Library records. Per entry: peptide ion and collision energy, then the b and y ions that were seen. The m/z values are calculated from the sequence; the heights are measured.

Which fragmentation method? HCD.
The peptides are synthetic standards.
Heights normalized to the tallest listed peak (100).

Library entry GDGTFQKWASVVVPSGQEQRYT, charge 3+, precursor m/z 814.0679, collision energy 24
peak 120.066 1.48 [y1],
peak 283.129 1.13 [y2],
peak 331.125 1.38 [b4],
peak 439.230 1.44 [y3],
peak 478.193 1.11 [b5],
peak 496.235 2.19 [b9^2],
peak 533.252 66.36 [y9^2],
peak 539.751 2.73 [b10^2],
peak 567.289 2.68 [y4],
peak 582.786 12.94 [y10^2],
peak 589.285 17.97 [b11^2],
peak 606.252 1.85 [b6],
peak 638.820 22.44 [b12^2],
peak 688.354 8.89 [b13^2],
peak 696.331 2.08 [y5],
peak 734.347 2.91 [b7],
peak 736.880 0.88 [b14^2],
peak 824.390 2.11 [y6],
peak 881.411 5.24 [y7],
peak 920.426 1.79 [b8],
peak 968.443 5.15 [y8],
peak 991.463 3.74 [b9],
peak 1065.496 100.00 [y9],
peak 1078.495 3.66 [b10],
peak 1079.537 3.07 [b20^2],
peak 1164.564 9.77 [y10],
peak 1177.564 11.42 [b11],
peak 1263.633 3.35 [y11],
peak 1276.632 11.68 [b12],
peak 1375.700 12.02 [b13]

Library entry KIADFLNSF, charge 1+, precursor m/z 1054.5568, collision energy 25
peak 428.250 53.96 [b4],
peak 575.319 52.34 [b5],
peak 688.403 100.00 [b6],
peak 802.446 50.68 [b7],
peak 813.378 14.06 [y7],
peak 889.478 74.51 [b8],
peak 926.462 17.33 [y8]

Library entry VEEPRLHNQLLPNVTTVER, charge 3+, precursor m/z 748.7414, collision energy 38
peak 175.119 26.37 [y1],
peak 229.118 35.67 [b2],
peak 304.162 3.49 [y2],
peak 358.161 6.83 [b3],
peak 403.230 4.17 [y3],
peak 431.233 15.42 [b7^2],
peak 458.248 5.11 [y8^2],
peak 488.254 44.02 [b8^2],
peak 504.278 11.22 [y4],
peak 552.283 69.92 [b9^2],
peak 605.325 19.35 [y5],
peak 608.825 8.12 [b10^2],
peak 611.315 5.30 [b5],
peak 665.367 0.90 [b11^2],
peak 704.394 11.80 [y6],
peak 724.399 5.17 [b6],
peak 817.455 0.71 [y14^2],
peak 818.437 15.77 [y7],
peak 820.449 1.23 [b14^2],
peak 861.458 14.64 [b7],
peak 915.489 100.00 [y8],
peak 944.032 4.31 [y16^2],
peak 975.501 10.93 [b8],
peak 1008.553 1.82 [y17^2],
peak 1028.573 13.29 [y9],
peak 1073.074 1.42 [y18^2],
peak 1103.559 3.59 [b9],
peak 1141.658 4.45 [y10],
peak 1216.643 3.57 [b10],
peak 1269.716 1.43 [y11],
peak 1329.727 3.20 [b11],
peak 1383.759 0.66 [y12]

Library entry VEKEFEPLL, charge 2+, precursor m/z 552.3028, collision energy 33
peak 132.102 59.13 [y1],
peak 229.118 46.09 [b2],
peak 245.186 33.15 [y2],
peak 317.166 1.07 [b5^2],
peak 342.239 60.11 [y3],
peak 357.213 7.85 [b3],
peak 381.687 12.90 [b6^2],
peak 430.213 85.16 [b7^2],
peak 471.281 2.10 [y4],
peak 486.256 27.05 [b4],
peak 633.324 22.47 [b5],
peak 762.367 100.00 [b6],
peak 859.420 17.81 [b7],
peak 875.487 34.06 [y7],
peak 972.504 24.91 [b8],
peak 1004.530 11.77 [y8]

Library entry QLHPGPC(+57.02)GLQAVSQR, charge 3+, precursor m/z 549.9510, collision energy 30
peak 175.119 10.57 [y1],
peak 242.150 4.16 [b2],
peak 245.143 2.98 [y4^2],
peak 267.145 3.65 [b5^2],
peak 303.178 3.96 [y2],
peak 315.672 1.41 [b6^2],
peak 344.690 1.55 [y6^2],
peak 379.209 13.88 [b3],
peak 390.210 48.44 [y3],
peak 395.687 1.39 [b7^2],
peak 424.198 16.11 [b8^2],
peak 480.740 8.80 [b9^2],
peak 489.278 55.52 [y4],
peak 533.283 3.93 [b5],
peak 544.769 8.23 [b10^2],
peak 558.285 5.57 [y10^2],
peak 560.315 100.00 [y5],
peak 580.287 4.25 [b11^2],
peak 630.336 4.48 [b6],
peak 635.322 11.88 [y12^2],
peak 688.374 87.40 [y6],
peak 790.366 3.95 [b7],
peak 801.458 4.43 [y7],
peak 847.388 41.60 [b8],
peak 858.479 10.37 [y8],
peak 960.472 20.19 [b9],
peak 1088.531 1.27 [b10],
peak 1159.568 1.40 [b11]

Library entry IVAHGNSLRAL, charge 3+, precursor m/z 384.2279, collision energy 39
peak 132.102 3.93 [y1],
peak 203.139 2.60 [y2],
peak 213.160 1.67 [b2],
peak 359.240 8.85 [y3],
peak 434.243 29.64 [y8^2],
peak 469.762 3.14 [y9^2],
peak 472.324 7.43 [y4],
peak 559.356 11.29 [y5],
peak 673.399 15.80 [y6],
peak 730.421 100.00 [y7],
peak 867.480 8.23 [y8],
peak 938.517 2.45 [y9]

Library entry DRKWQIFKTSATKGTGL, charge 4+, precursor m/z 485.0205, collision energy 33
peak 132.102 100.00 [y1],
peak 189.123 25.12 [y2],
peak 272.135 8.02 [b2],
peak 293.658 11.74 [b4^2],
peak 357.688 4.71 [b5^2],
peak 400.230 46.36 [b3],
peak 401.893 17.44 [b9^3],
peak 414.230 7.21 [b6^2],
peak 430.903 12.50 [b10^3],
peak 451.258 3.37 [y13^3],
peak 475.287 23.05 [y5],
peak 482.277 12.94 [y10^2],
peak 487.764 11.74 [b7^2],
peak 488.265 10.67 [b12^3],
peak 549.970 8.66 [b14^3],
peak 551.811 34.55 [b8^2],
peak 555.811 12.26 [y11^2],
peak 576.335 49.98 [y6],
peak 583.653 6.60 [b15^3],
peak 586.310 8.84 [b4],
peak 602.335 17.64 [b9^2],
peak 602.660 13.11 [b16^3],
peak 612.353 14.54 [y12^2],
peak 647.372 25.66 [y7],
peak 681.370 8.40 [b11^2],
peak 714.368 14.76 [b5],
peak 731.894 13.59 [b12^2],
peak 734.404 21.91 [y8],
peak 827.452 9.83 [b6],
peak 835.452 11.29 [y9],
peak 974.521 9.00 [b7]

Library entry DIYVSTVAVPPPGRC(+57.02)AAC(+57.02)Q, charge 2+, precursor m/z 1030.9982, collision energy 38
peak 147.076 3.23 [y1],
peak 229.118 23.85 [b2],
peak 307.107 2.76 [y2],
peak 392.182 53.17 [b3],
peak 491.250 26.17 [b4],
peak 508.724 1.97 [y9^2],
peak 557.250 0.68 [y10^2],
peak 578.282 2.19 [b5],
peak 609.212 0.70 [y5],
peak 679.330 1.40 [b6],
peak 765.313 1.42 [y6],
peak 778.398 0.64 [b7],
peak 822.335 1.59 [y7],
peak 849.435 1.00 [b8],
peak 919.387 7.68 [y8],
peak 1016.440 11.26 [y9],
peak 1113.493 100.00 [y10],
peak 1212.561 7.23 [y11],
peak 1283.598 8.84 [y12],
peak 1382.667 1.26 [y13]

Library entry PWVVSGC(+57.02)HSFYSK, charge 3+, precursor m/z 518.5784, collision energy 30
peak 147.113 43.04 [y1],
peak 199.108 7.35 [y3^2],
peak 234.145 29.86 [y2],
peak 284.139 100.00 [b2],
peak 383.208 23.89 [b3],
peak 384.687 10.33 [y6^2],
peak 397.208 14.36 [y3],
peak 493.213 13.22 [y8^2],
peak 505.729 9.89 [b9^2],
peak 536.729 58.45 [y9^2],
peak 544.277 7.23 [y4],
peak 579.263 7.94 [b10^2],
peak 586.264 76.86 [y10^2],
peak 631.309 22.18 [y5],
peak 635.798 88.28 [y11^2],
peak 728.838 43.29 [y12^2],
peak 768.367 20.19 [y6],
peak 985.420 15.19 [y8],
peak 1072.452 49.83 [y9],
peak 1171.520 23.97 [y10]